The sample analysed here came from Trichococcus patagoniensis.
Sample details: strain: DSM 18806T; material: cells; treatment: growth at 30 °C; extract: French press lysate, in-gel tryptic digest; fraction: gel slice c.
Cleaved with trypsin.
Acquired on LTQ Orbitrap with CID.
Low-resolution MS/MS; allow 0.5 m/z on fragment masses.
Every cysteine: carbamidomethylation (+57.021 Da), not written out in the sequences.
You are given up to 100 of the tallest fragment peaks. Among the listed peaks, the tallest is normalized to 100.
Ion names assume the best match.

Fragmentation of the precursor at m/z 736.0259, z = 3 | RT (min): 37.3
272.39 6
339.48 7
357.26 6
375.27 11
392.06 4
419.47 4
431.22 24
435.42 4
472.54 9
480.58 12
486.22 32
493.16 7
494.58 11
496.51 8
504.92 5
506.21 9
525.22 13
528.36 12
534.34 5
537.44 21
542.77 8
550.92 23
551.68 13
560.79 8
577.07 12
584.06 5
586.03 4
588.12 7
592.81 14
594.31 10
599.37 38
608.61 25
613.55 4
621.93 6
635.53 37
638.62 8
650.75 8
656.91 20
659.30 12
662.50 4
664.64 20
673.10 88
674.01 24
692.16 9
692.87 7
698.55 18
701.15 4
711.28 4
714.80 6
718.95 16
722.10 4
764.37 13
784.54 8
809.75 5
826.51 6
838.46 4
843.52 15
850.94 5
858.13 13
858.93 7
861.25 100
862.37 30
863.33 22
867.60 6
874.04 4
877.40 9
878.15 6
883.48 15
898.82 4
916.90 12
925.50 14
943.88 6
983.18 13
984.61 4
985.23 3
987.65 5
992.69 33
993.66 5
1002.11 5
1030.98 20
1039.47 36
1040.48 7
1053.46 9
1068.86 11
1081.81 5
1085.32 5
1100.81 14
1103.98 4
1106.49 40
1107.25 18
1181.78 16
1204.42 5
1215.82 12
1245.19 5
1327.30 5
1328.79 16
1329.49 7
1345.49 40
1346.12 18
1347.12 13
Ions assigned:
375.27,y3
431.22,y7(2+)
486.22,b4
494.58,b8(2+)
506.21,y4
550.92,b9(2+)
635.53,y5
673.10,b11(2+)
722.10,b12(2+)
764.37,y6
850.94,b14(2+)
861.25,y7 or y14(2+)
925.50,y15(2+)
983.18,y16(2+)
987.65,b8
992.69,y8
993.66,y8 isotope
1039.47,y17(2+)
1100.81,b9
1106.49,y9
1345.49,b11
Likeliest peptide: KLDEKMEILNMPEEMAER
Est. probability: 0.99
Close rivals: nothing close
PTMs: none | Share of listed intensity explained: 41% | Bonds covered: 12 of 17 | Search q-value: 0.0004 | Protein: Iron-regulated ABC transporter ATPase subunit SufC (C8U37_1126, A0A2T5IIU6) | Protein's organism: Trichococcus patagoniensis | Observed mass: 2205.056 Da